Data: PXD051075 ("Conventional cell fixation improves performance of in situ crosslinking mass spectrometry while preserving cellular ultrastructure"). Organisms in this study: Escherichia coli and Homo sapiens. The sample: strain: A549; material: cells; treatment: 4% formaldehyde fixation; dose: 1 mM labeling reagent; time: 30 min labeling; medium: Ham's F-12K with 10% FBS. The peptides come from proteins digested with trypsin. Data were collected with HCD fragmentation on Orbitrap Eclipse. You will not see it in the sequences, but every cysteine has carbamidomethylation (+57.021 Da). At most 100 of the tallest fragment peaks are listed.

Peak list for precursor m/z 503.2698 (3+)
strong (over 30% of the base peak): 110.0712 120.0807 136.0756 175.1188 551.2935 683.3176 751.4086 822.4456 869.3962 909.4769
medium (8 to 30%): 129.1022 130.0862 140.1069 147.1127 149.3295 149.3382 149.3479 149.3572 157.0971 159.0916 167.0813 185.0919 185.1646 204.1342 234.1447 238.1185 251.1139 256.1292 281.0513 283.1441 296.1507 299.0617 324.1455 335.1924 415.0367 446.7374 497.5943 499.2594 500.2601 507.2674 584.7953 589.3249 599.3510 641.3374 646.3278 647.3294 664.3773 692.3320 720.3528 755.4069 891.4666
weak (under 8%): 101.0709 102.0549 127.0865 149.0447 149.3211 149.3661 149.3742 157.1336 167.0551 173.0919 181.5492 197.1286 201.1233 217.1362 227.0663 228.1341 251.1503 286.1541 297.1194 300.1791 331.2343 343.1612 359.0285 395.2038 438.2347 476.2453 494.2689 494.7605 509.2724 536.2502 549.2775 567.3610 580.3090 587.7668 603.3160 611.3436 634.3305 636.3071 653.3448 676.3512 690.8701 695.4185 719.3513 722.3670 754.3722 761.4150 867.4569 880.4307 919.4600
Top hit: RK[Propionyl]MRPFEGFQR (confidence 40%); or something unlisted (confidence 60%)
Measured neutral mass: 1506.788 Da
Peaks accounted for: 175.1188: y1 | 120.0807: imm F | 497.5943: precursor-NH3+++ | 507.2674: y4 | 603.3160: b9++ | 101.0709: imm Q | 636.3071: y5 | 611.3436: b4-NH3 | 880.4307: y7 | 102.0549: imm E | 286.1541: y2-NH3 | 676.3512: y10++